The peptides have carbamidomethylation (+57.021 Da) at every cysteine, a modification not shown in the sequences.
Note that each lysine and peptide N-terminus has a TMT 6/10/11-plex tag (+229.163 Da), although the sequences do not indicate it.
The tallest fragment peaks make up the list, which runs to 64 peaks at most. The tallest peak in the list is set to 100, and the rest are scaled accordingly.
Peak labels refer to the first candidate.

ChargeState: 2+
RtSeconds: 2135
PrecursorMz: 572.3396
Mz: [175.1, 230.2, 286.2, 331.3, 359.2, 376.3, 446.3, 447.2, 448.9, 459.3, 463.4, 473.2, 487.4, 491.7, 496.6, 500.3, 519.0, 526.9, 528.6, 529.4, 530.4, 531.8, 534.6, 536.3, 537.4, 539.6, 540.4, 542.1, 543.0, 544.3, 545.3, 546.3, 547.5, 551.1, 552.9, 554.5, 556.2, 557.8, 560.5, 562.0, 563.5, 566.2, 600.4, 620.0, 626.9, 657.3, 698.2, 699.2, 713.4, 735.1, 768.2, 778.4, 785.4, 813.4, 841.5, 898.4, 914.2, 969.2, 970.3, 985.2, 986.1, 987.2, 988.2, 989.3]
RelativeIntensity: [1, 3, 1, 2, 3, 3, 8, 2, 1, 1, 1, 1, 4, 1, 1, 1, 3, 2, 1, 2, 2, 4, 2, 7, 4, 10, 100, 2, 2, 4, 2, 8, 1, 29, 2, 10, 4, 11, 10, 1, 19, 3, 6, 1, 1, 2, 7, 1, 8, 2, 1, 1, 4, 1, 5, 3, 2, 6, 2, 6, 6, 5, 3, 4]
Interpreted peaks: 175.1 -> y1 | 544.3 -> y4 | 785.4 -> y6 | 359.2 -> b1 | 487.4 -> b2 | 600.4 -> b3 | 713.4 -> b4 | 841.5 -> b5 | 563.5 -> precursor-H2O^2
Peptide matches: {"EQILQQR": 0.90}
Mods: only the fixed ones; Calculated monoisotopic mass: 1142.6611 Da; Explained intensity: 15%; Bond coverage: 6 of 6; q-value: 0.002; Neutral mass: 1142.665 Da; Order taken from the database: none

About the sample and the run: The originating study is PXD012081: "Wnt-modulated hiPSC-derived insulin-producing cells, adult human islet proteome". Biological source: Homo sapiens. Conditions of this sample: run type: fraction series; material: hiPSC-derived pancreatic endocrine cells and adult pancreatic islets (mixed in TMT pool); extract: basic pH reversed-phase peptide fraction. The protein sample was treated with trypsin for digestion. MS instrument: Orbitrap Fusion | fragmentation: CID. The fragment scans are low resolution (about ±0.5 m/z).